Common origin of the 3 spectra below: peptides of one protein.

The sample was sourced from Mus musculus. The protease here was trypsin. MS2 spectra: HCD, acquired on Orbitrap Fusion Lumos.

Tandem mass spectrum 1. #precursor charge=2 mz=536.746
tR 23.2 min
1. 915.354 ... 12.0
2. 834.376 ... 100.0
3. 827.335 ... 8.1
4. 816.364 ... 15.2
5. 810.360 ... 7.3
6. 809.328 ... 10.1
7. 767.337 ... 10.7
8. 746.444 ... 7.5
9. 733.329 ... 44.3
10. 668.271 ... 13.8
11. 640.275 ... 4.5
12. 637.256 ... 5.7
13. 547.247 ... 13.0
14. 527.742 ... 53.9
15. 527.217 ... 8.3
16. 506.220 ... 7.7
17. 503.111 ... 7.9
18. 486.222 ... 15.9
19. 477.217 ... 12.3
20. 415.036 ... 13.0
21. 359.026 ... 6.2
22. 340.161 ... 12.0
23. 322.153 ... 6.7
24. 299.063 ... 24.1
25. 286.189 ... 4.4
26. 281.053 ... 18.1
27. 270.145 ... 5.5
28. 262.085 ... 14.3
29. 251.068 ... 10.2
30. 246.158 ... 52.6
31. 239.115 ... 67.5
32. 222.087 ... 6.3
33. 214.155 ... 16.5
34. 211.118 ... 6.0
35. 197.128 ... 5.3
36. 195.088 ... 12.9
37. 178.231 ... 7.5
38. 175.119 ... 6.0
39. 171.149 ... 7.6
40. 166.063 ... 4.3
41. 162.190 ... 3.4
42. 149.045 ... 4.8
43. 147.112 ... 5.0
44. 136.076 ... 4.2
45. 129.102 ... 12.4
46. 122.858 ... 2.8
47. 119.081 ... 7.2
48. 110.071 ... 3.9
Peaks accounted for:
- Imm-H, 110.07
- y1, 175.12
- a2, 211.12
- b2, 239.12
- y2, 246.16
- b3-H2O, 322.15
- b3, 340.16
- y8-H2O++, 477.22
- y8++, 486.22
- parent-H2O++, 527.74
- y5, 547.25
- y6, 733.33
- b7-H2O, 809.33
- y7-H2O, 816.36
- b7, 827.34
- y7, 834.38
Peptide: THTWGEDAR, 0.99

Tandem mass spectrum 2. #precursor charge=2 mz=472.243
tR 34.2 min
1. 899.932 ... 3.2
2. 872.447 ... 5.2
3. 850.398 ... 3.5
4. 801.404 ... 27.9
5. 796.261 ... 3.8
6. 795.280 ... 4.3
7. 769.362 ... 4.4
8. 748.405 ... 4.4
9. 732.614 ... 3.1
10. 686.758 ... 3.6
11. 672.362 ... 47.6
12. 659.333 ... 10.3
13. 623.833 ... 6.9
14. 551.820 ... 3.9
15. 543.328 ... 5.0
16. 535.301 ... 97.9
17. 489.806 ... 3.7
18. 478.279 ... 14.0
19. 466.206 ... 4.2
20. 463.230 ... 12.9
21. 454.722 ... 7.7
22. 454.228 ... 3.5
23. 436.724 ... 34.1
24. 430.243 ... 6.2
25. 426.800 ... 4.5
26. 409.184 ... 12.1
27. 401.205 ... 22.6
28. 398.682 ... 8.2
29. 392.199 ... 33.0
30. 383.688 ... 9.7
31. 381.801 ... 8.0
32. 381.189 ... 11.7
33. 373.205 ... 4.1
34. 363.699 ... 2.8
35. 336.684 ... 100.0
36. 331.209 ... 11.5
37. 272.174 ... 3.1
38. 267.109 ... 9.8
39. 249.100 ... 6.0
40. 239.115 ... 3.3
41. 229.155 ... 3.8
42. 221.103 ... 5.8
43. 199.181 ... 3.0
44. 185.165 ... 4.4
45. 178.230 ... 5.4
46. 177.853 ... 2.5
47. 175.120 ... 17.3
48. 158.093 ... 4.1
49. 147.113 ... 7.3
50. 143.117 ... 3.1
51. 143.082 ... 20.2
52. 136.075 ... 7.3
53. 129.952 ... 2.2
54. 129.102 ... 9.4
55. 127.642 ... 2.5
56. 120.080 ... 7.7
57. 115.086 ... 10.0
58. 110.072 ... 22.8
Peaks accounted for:
- Imm-H, 110.07
- a2, 115.09
- Imm-F, 120.08
- b2, 143.08
- y1-NH3, 158.09
- y1, 175.12
- internal EH-CO, 239.12
- internal EH-H2O, 249.10
- internal EH, 267.11
- y3, 331.21
- y6++, 336.68
- a4, 381.19
- y7-H2O++, 392.20
- y7++, 401.21
- b4, 409.18
- y8++, 436.72
- b5, 466.21
- y4, 478.28
- y5, 535.30
- y6, 672.36
- b8, 769.36
- y7, 801.40
- y8, 872.45
Peptide: AAEHGFGVR, 0.99

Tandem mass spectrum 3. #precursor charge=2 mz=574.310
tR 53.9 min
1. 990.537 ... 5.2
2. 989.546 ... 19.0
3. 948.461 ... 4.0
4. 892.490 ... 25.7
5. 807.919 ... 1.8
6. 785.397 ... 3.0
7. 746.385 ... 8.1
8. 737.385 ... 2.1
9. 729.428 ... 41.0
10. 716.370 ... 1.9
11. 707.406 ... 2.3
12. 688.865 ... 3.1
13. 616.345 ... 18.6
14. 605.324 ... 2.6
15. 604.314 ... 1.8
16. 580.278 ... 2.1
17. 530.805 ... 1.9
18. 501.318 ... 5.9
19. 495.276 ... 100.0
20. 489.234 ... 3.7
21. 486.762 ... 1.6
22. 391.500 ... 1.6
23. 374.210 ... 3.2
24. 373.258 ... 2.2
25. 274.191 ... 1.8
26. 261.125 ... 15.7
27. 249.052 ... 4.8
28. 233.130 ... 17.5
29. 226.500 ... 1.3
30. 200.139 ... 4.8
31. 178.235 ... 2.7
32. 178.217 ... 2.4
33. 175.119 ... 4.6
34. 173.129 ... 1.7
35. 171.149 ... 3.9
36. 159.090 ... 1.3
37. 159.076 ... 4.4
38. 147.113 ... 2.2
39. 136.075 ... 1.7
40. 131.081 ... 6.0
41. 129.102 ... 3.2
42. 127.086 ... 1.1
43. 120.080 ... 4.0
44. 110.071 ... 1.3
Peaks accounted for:
- a2, 131.08
- Imm-Y, 136.08
- b2, 159.08
- y1, 175.12
- internal PY-CO, 233.13
- internal PY, 261.13
- y2, 274.19
- y3, 373.26
- internal PYI, 374.21
- y8-NH3++, 486.76
- internal PYID, 489.23
- y8++, 495.28
- y4, 501.32
- y5, 616.35
- y6, 729.43
- y7, 892.49
- y8, 989.55
Peptide: SAPYIDQVVR, 0.99

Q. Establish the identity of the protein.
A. Neuroendocrine convertase 2 (Pcsk2, P21661).

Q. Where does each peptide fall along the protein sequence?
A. AAEHGFGVR (49-57), THTWGEDAR (556-564), SAPYIDQVVR (595-604).

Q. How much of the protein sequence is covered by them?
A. covered=28; length=637 residues; coverage=4%